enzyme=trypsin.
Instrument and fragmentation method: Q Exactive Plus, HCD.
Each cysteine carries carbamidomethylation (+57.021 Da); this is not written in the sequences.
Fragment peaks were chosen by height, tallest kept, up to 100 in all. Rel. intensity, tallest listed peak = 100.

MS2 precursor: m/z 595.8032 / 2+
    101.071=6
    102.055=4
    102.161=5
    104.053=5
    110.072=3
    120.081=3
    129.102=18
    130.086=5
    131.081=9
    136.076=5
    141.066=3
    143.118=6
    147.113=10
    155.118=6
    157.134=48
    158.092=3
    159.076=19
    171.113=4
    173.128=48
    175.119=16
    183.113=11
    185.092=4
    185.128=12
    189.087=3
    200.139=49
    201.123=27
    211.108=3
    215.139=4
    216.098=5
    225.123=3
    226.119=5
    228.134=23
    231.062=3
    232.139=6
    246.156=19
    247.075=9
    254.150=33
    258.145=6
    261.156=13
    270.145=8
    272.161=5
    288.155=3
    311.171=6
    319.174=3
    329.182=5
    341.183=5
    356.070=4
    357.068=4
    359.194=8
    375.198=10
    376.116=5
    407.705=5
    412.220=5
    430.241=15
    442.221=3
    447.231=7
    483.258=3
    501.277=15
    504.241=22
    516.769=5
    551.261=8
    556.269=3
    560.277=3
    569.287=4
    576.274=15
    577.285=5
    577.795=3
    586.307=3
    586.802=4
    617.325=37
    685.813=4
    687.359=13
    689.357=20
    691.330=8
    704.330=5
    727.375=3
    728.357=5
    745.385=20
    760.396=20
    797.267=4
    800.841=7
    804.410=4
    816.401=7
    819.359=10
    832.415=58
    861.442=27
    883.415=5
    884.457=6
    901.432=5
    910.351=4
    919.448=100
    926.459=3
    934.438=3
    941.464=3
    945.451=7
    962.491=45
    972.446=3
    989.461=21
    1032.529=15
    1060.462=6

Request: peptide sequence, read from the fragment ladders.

The precursor has m/z 595.8032 and charge 2+, which gives a neutral mass of 1189.592 Da.

y series read C-terminus first; origin at water plus a proton (19.018):
y1 175.119: +156.101 = R
y2 246.156: +71.037 = A
y3 375.198: +129.042 = E
y4 504.241: +129.043 = E
y5 617.325: +113.084 = L/I
y6 745.385: +128.060 = Q
y7 832.415: +87.030 = S
y8 919.448: +87.033 = S
y9 1032.529: +113.081 = L/I
Interval from the last y ion to the full peptide (MH+): 158.07 = a gap that may be A + S, or G + T (this step gives no order)

b fragments, read from the N-terminus, starting with one proton (1.007):
b2 159.076: +158.069 = a gap that may be A + S, or G + T (this step gives no order)
b3 272.161: +113.085 = L/I
b4 359.194: +87.033 = S
b(n) 945.451: +586.257 = a gap, not read here
MH+ less water exceeds the last b ion by 227.14, corresponding to a gap that may be A + R, or L/I + N, or Q + V (this step gives no order)

Together the steps give <gap 158.069>LSSQLEEAR, with each open stretch written as its mass. L is written for L/I.

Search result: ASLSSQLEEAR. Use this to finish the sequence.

The gap of 158.069 is AS, calculated 158.069.
The peptide's calculated mass is 1189.594 Da.

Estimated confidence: high
Labelled peaks: y8 = 919.45, y7 = 832.42, y5 = 617.33, b3-H2O = 254.15, y4 = 504.24, y6 = 745.39, b2 = 159.08, y2 = 246.16, y1 = 175.12, y9 = 1032.53, y3 = 375.20, a2 = 131.08, internal SLS-H2O = 270.15, b4 = 359.19, b9 = 945.45, immonium Q = 101.07, internal SQL-H2O = 311.17, internal SQL = 329.18, b3 = 272.16, y7-H2O++ = 407.71, y6-NH3 = 728.36, y8-H2O = 901.43, y9++ = 516.77, b4-H2O = 341.18, precursor-H2O++ = 586.80, immonium E = 102.06, b6-H2O = 556.27, y6-H2O = 727.38, b2-H2O = 141.07, y1-NH3 = 158.09, internal SLS = 288.16
Probably co-isolated: MDEEWAPASR, charge 2, m/z 596.26; its peaks: b2 = 247.08, b3 = 376.12, y4 = 430.24, y5 = 501.28, y6 = 687.36, y7 = 816.40, y9 = 1060.46